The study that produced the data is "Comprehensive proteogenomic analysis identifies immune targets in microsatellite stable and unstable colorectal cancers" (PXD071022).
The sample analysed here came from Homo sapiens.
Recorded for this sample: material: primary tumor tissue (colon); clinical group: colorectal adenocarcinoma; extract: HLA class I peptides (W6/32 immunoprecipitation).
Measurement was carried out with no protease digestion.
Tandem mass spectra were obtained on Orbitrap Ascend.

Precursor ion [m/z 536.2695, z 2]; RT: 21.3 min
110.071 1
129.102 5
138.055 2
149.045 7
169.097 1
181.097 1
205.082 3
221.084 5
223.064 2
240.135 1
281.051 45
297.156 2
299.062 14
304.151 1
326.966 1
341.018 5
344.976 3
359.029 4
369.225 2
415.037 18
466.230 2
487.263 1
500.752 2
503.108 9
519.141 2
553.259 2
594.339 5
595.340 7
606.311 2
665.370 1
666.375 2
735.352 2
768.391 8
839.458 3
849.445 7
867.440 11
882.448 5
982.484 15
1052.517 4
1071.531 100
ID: (-17.03)-QPKESSKVDA
Confidence in the match: 99%
Modified residues: cyclisation to pyroglutamate on the N-terminus | Precursor mass error: +0.0 ppm | Explained intensity: 46% | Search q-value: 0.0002 | Taxon: Homo sapiens | Precursor neutral mass: 1070.524 Da | Order not shown by the fragments: Q1-K3, S6-K7
Peak identities:
- 181.097: a2
- 205.082: y2
- 304.151: y3
- 466.230: b4
- 553.259: b5
- 606.311: y6
- 735.352: y7
- 768.391: b7
- 849.445: b8-H2O
- 982.484: b9
- 1071.531: precursor